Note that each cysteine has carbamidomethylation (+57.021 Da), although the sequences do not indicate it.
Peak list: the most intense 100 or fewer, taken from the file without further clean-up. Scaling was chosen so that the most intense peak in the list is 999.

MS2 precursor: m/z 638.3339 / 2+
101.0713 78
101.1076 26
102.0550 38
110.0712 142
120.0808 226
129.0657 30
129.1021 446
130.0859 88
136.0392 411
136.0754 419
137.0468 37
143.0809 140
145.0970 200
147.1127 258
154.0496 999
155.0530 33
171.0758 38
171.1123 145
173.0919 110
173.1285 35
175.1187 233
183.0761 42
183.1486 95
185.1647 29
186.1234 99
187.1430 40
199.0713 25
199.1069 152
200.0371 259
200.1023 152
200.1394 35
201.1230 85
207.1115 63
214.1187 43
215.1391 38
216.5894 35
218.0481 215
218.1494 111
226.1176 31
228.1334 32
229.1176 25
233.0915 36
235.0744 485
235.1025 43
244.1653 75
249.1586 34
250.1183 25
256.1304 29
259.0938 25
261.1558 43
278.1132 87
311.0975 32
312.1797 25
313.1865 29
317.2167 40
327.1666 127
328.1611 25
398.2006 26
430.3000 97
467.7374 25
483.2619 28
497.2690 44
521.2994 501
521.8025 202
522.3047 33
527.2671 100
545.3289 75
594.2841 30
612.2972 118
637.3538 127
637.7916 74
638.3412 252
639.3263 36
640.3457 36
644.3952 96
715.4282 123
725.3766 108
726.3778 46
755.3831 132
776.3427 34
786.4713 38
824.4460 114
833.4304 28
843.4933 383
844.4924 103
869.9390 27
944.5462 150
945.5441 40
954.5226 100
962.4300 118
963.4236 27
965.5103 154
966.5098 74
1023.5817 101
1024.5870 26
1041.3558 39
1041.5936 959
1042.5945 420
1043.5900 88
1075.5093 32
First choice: SM[+15.9949]PTGAAVDLVAK
Confidence: very high, 99%
Could also be: none in contention
Modified residues: oxidation on M2
Chemical formula: C54H94N14O19S
Calculated monoisotopic mass: 1274.6540 Da
Share of listed intensity explained: 44%
Bond coverage: 11 of 12
Source protein: phosphoglucomutase (alpha-D-glucose-1,6-bisphosphate-dependent) (100124235, A0A7M7LMW8)
Taxon: Nasonia vitripennis
Order not shown by the fragments: S1-M2
Interpreted peaks: 1041.59 y11 | 521.30 y11^2 | 235.07 b2 | 129.10 y1-H2O | 1042.59 y11 13C | 843.49 y9 | 147.11 y1 | 521.80 y11^2 13C | 200.10 GAA internal | 944.55 y10 | 327.17 PTGA internal | 715.43 y7 | 218.15 y2 | 844.49 y9 13C | 1023.58 y11-H2O | 430.30 y4 | 644.40 y6 | 130.09 y1-NH3 | 1043.59 y11 13C2 | 201.12 y2-NH3 | 545.33 y5 | 497.27 PTGAAV internal | 317.22 y3 | 945.54 y10 13C | 171.08 b2-CH4SO | 786.47 y8 | 200.14 y2-H2O | 522.30 y11^2 13C2 | 256.13 PTG internal | 1024.59 y11-H2O 13C | 398.20 PTGAA internal | 101.11 immonium K

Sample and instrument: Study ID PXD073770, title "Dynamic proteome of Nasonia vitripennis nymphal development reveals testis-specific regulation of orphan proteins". Source species: Nasonia vitripennis. Enzyme: trypsin. The mass spectrometer was Q Exactive HF.